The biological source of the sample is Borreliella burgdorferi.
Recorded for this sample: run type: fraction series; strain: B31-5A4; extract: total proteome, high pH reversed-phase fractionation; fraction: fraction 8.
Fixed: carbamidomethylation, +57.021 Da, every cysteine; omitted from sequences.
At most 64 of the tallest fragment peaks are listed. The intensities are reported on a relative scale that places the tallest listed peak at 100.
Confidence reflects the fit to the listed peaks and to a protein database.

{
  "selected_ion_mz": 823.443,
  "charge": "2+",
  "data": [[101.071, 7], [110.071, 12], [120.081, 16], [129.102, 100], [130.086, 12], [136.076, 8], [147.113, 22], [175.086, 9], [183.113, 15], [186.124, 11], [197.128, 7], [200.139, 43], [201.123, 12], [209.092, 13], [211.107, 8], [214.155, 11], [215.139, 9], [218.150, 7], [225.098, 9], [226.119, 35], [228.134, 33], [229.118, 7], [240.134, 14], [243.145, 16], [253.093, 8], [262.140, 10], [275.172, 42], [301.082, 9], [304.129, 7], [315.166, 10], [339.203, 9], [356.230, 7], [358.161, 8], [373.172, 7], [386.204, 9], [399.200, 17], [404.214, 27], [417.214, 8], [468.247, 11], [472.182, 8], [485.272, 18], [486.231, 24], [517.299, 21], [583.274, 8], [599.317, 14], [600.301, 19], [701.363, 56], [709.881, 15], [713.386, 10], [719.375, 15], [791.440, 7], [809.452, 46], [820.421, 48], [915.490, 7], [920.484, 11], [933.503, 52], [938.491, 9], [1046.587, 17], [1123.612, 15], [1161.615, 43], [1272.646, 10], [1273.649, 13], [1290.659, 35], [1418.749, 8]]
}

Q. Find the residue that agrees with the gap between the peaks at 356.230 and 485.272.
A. They sit 129.042 apart, and that matches glutamate (E) (residue mass 129.043).

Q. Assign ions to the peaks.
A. 147.113: y1+ +K, 218.150: y2+ +A, 275.172: y3+ +G, 404.214: y4+ +E, 517.299: y5+ +L, 719.375: y6+ +W(ox), 820.421: y7+ +T, 933.503: y8+ +L, 1046.587: y9+ +I, 1161.615: y10+ +D, 1290.659: y11+ +E, 1418.749: y12+ +K, 709.881: y12++, 228.134: b2+ +LN, 356.230: b3+ +K, 485.272: b4+ +E, 600.301: b5+ +D, 713.386: b6+ +I, 129.102: y1-H2O+, 130.086: y1-NH3+, 201.123: y2-NH3+, 386.204: y4-H2O+, 701.363: y6-H2O+, 915.490: y8-H2O+, 1272.646: y11-H2O+, 211.107: b2-NH3+, 339.203: b3-NH3+, 468.247: b4-NH3+, 583.274: b5-NH3+, 200.139: a2+, 197.128: int LT-H2O, 215.139: int LT, 229.118: int DI, 243.145: int NK, 304.129: int TW(ox), 358.161: int EDI, 373.172: int KED, 399.200: int LTW(ox)-H2O, 417.214: int LTW(ox), 1273.649: y11-H2O+ iso1

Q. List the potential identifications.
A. LNKEDILTW(ox)LEGAK
Estimated confidence: confident, 99%
Close rivals: -

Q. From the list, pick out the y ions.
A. y1, y2, y3, y4, y5, y6, y7, y8, y9, y10, y11 and y12.

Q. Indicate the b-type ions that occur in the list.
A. b2, b3, b4, b5 and b6.